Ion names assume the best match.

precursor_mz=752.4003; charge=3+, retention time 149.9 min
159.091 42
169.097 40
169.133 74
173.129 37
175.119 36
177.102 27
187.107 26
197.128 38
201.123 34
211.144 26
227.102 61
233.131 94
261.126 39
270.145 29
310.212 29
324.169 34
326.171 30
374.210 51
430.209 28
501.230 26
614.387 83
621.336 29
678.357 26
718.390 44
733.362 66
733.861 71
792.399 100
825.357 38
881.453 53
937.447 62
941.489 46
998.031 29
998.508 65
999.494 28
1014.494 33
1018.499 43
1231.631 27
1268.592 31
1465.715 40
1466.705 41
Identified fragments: 159.091 (imm. W); 197.128 (b2-CH4SO+); 233.131 (a2+); 261.126 (b2+); 310.212 (b3-CH4SO+); 374.210 (b3+); 614.387 (y6+); 941.489 (y17++); 998.031 (y18++)
Candidates, best first:
* M[Oxidation]LISSEDVLH[Carbamidomethyl]SWAVPSLGLK | 30%

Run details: The sample derives from Mus musculus. Recorded for this sample: genotype: wild type. Digested with trypsin. Instrument and fragmentation method: Q Exactive Plus, HCD.